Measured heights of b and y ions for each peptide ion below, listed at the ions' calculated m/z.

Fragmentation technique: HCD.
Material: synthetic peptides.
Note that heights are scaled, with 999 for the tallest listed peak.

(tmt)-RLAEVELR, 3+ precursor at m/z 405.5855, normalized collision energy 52
175.119 999 y1
193.639 330 b1 2+
250.181 50 b2 2+
285.700 110 b3 2+
288.203 559 y2
350.221 260 b4 2+
386.271 120 b1
399.755 10 b5 2+
417.246 110 y3
499.355 30 b2
516.314 90 y4
570.393 50 b3
645.357 20 y5
699.435 80 b4
716.394 40 y6

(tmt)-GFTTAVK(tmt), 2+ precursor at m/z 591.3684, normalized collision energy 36
287.192 210 b1
376.276 999 y1
434.260 310 b2
475.344 519 y2
535.308 250 b3
546.381 200 y3
636.355 230 b4
647.429 260 y4
707.393 569 b5
748.477 380 y5
806.461 450 b6
895.545 170 y6

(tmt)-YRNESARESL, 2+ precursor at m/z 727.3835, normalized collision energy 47
132.102 999 y1
219.134 852 y2
393.234 999 b1
440.230 311 b5 2+
549.335 508 b2
553.799 328 b7 2+
575.315 475 y5
661.836 426 b9 2+
663.378 311 b3
879.452 279 b5
905.432 540 y8
950.489 884 b6

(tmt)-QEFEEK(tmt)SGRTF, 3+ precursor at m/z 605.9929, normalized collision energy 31
120.081 277 F immonium
166.086 265 y1
267.134 301 y2
358.229 289 b1
462.777 505 y6 2+
480.257 72 y4
487.271 614 b2
527.298 854 y7 2+
567.289 169 y5
591.819 205 y8 2+
625.345 938 b6 2+
634.340 277 b3
665.354 999 y9 2+
668.861 433 b7 2+
697.372 505 b8 2+
729.875 602 y10 2+
763.382 529 b4
892.425 325 b5
1053.589 205 y7

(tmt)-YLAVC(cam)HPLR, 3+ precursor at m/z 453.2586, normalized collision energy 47
175.119 919 y1
193.132 40 y3 2+
261.661 30 y4 2+
288.203 140 y2
385.256 609 y3
393.234 999 b1
506.318 739 b2
522.315 70 y4
577.355 549 b3
676.423 70 b4
682.345 50 y5
852.451 10 y7

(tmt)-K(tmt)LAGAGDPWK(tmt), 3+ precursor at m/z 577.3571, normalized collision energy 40
294.218 160 b1 2+
330.208 100 y3 2+
350.760 160 b2 2+
376.276 539 y1
386.278 150 b3 2+
414.789 200 b4 2+
450.308 90 b5 2+
478.818 120 b6 2+
536.332 919 b7 2+
562.355 290 y2
584.858 40 b8 2+
587.428 150 b1
659.408 999 y3
677.898 20 b9 2+
700.512 60 b2
771.549 60 b3
774.435 20 y4
828.571 50 b4
831.456 40 y5
899.608 40 b5
902.493 30 y6
956.629 40 b6
959.515 60 y7
1030.552 50 y8
1071.656 290 b7
1143.636 40 y9

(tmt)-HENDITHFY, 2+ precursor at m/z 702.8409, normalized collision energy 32
182.081 60 y1
329.150 80 y2
363.174 350 b4 2+
367.229 130 b1
419.716 50 b5 2+
466.208 100 y3
470.240 80 b6 2+
496.272 110 b2
538.770 150 b7 2+
567.256 30 y4
610.315 60 b3
612.304 30 b8 2+
680.340 20 y5
725.342 999 b4
838.426 400 b5
939.473 739 b6
1076.532 30 b7

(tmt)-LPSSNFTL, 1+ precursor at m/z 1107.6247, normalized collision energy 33
233.150 20 y2
343.254 999 b1
380.218 10 y3
440.307 70 b2
527.339 110 b3
614.371 120 b4
728.414 260 b5
765.378 340 y7
875.482 160 b6
976.530 100 b7

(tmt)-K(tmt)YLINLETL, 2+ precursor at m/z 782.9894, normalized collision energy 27
132.102 10 y1
233.150 70 y2
362.192 20 y3
488.833 100 b4 2+
545.855 160 b5 2+
587.428 20 b1
589.319 10 y5
602.397 300 b6 2+
666.918 999 b7 2+
717.442 629 b8 2+
750.491 10 b2
863.576 30 b3
976.660 40 b4
1090.703 20 b5
1203.786 20 b6
1332.829 30 b7

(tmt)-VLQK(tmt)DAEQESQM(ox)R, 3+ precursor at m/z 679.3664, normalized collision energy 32
175.119 230 y1
322.154 10 y2
329.239 300 b1
442.323 110 b2
464.323 110 b4 2+
521.837 999 b5 2+
537.245 90 y4
557.355 150 b6 2+
570.381 60 b3
621.877 360 b7 2+
666.288 20 y5
685.906 230 b8 2+
733.859 20 y10 2+
750.427 380 b9 2+
793.943 150 b10 2+
797.888 40 y11 2+
854.430 80 y12 2+
857.972 150 b11 2+
994.426 100 y8
1109.453 10 y9

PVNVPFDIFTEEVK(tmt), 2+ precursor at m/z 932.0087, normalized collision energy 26
197.128 70 b2
311.171 559 b3
376.276 150 y1
410.240 589 b4
475.344 60 y2
507.293 30 b5
604.387 70 y3
727.392 170 y10 2+
733.429 50 y4
769.388 30 b7
776.927 30 y11 2+
834.477 120 y5
882.472 60 b8
981.545 210 y6
1094.630 80 y7
1209.656 50 y8
1356.725 30 y9
1453.778 999 y10
1487.742 30 b13